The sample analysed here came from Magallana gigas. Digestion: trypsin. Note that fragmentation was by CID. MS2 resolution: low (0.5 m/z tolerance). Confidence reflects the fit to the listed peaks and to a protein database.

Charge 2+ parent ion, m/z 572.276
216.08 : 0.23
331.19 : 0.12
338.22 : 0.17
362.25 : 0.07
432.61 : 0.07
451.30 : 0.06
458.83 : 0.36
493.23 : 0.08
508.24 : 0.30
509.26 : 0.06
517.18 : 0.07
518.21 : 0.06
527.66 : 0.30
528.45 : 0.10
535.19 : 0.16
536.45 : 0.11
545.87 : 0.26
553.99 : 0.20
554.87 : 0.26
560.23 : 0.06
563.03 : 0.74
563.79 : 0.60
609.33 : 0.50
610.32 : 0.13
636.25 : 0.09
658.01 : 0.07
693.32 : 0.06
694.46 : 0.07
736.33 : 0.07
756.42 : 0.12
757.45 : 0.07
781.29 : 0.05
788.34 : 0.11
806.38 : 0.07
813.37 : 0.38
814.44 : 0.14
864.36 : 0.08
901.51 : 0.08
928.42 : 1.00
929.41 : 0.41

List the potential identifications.
SQDGFTGLYR [confident, 99%]

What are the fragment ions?
928.42 is y8; 563.03 is p-H2O 2+; 609.33 is y5; 929.41 is y8 isotope; 813.37 is y7; 508.24 is y4; 216.08 is b2; 338.22 is y2; 535.19 is b5; 814.44 is y7 isotope; 610.32 is y5 isotope; 331.19 is b3; 756.42 is y6; 788.34 is b8-H2O; 636.25 is b6; 757.45 is y6 isotope; 806.38 is b8; 517.18 is b5-H2O; 451.30 is y3; 693.32 is b7; 509.26 is y4 isotope